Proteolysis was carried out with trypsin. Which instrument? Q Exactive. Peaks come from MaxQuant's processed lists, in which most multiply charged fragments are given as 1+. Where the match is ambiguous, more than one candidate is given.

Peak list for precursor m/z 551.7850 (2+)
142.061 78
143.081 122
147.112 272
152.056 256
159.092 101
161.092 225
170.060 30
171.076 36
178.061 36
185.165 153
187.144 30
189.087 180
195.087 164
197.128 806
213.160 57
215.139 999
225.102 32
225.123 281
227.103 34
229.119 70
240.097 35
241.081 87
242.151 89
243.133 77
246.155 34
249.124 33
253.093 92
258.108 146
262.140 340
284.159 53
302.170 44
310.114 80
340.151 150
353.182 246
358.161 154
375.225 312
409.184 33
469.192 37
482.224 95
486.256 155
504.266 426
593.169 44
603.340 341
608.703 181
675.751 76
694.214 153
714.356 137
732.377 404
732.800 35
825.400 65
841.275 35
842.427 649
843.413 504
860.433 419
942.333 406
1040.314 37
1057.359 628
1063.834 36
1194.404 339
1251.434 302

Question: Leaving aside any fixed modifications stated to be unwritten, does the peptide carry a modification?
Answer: The answer is no.

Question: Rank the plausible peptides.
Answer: EIQEVELDK [99%]

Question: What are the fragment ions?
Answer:
mz,ion
147.112,y1
215.139,a2
225.123,b2-H2O
229.119,internal EV
240.097,internal QE-H2O
242.151,internal IQ
243.133,b2
258.108,internal QE
262.140,y2
302.170,y5++
340.151,internal EVE-H2O
353.182,b3-H2O
358.161,internal EVE
375.225,y3
482.224,b4-H2O
486.256,y4-H2O
504.266,y4
603.340,y5
714.356,y6-H2O
732.377,y6
842.427,y7-H2O
843.413,y7-NH3
860.433,y7

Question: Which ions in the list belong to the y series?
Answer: y1, y2, y3, y4, y5, y6 and y7.

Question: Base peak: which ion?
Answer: What appears at m/z 215.139 is a2, namely the first 2 residues (EI), charge 1+, minus CO.